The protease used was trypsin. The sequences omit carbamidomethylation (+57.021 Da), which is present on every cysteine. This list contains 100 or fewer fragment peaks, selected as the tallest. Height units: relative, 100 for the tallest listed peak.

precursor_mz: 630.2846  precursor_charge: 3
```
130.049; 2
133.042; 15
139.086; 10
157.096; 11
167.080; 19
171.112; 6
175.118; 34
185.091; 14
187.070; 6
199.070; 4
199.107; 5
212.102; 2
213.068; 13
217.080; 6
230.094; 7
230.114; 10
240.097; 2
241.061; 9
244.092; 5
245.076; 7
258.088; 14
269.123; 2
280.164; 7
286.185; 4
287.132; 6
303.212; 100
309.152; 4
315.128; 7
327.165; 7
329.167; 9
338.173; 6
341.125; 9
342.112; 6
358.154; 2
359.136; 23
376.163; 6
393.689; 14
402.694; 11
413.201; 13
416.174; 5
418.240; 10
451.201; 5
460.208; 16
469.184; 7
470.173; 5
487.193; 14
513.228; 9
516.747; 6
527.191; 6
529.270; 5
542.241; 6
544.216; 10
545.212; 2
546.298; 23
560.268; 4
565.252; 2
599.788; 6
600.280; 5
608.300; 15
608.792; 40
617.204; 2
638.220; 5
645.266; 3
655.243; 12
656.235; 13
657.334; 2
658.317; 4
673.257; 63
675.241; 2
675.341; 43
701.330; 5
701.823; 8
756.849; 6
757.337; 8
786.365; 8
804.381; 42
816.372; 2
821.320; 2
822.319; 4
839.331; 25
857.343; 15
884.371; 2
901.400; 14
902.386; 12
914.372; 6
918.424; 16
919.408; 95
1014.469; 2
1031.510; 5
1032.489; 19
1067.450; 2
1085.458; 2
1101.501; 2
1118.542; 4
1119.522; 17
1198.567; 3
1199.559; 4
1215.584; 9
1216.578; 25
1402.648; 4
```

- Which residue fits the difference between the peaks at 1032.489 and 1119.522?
  The spacing comes out at 87.033. That corresponds to serine (S), residue mass 87.032.

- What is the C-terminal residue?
  Arginine [R].

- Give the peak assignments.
  133.04 a1; 157.10 internal PS-CO; 167.08 internal PS-H2O; 171.11 internal PT-CO; 175.12 y1; 185.09 internal PS; 187.07 internal GE; 199.11 internal PT; 212.10 internal TQ-H2O; 217.08 internal N(+0.98)E-CO; 230.09 a2; 230.11 internal TQ; 244.09 internal QD; 245.08 internal N(+0.98)E; 258.09 b2; 269.12 internal TQG-H2O; 286.19 y2-NH3; 287.13 internal TQG; 303.21 y2; 309.15 internal PTQ-H2O; 315.13 internal QGE; 327.17 internal PTQ; 329.17 y5-H2O++; 338.17 y5++; 341.13 b3-H2O; 359.14 b3; 393.69 y6-H2O++; 402.69 y6++; 413.20 internal PSLN(+0.98); 416.17 internal TQGE; 418.24 y3; 451.20 y7-H2O++; 460.21 y7++; 469.18 b4-H2O; 470.17 b4-NH3; 487.19 b4; 513.23 internal PTQGE; 516.75 y8++; 527.19 b5-NH3; 529.27 y4-NH3; 542.24 internal PSLN(+0.98)E; 544.22 b5; 546.30 y4; 560.27 y9++; 599.79 y10-H2O++; 600.28 y10-NH3++; 608.79 y10++; 645.27 a6; 655.24 b6-H2O; 656.24 b6-NH3; 657.33 y5-H2O; 658.32 y5-NH3; 673.26 b6; 675.34 y5; 701.82 y12++; 756.85 y13-H2O++; 757.34 y13-NH3++; 786.37 y6-H2O; 804.38 y6; 816.37 y14++; 839.33 b8-H2O; 857.34 b8; 901.40 y7-H2O; 902.39 y7-NH3; 919.41 y7; 1014.47 y8-H2O; 1032.49 y8; 1067.45 b10-H2O; 1085.46 b10; 1101.50 y9-H2O; 1119.52 y9; 1198.57 y10-H2O; 1199.56 y10-NH3; 1216.58 y10; 1402.65 y12

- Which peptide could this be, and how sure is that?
  1. CPTQGEPSLN(+0.98)EEQDKR (almost certain)

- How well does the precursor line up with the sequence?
  The calculated m/z is 630.2829, so the error is +2.7 ppm.

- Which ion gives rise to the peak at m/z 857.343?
  The identity of the m/z 857.343 peak is b8: the first 8 residues (CPTQGEPS), charge 1+.

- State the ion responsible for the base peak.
  m/z 303.212 is identified as y2, representing the last 2 residues (KR), charge 1+.

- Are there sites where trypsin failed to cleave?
  Yes, 1; the enzyme did not cut after K15.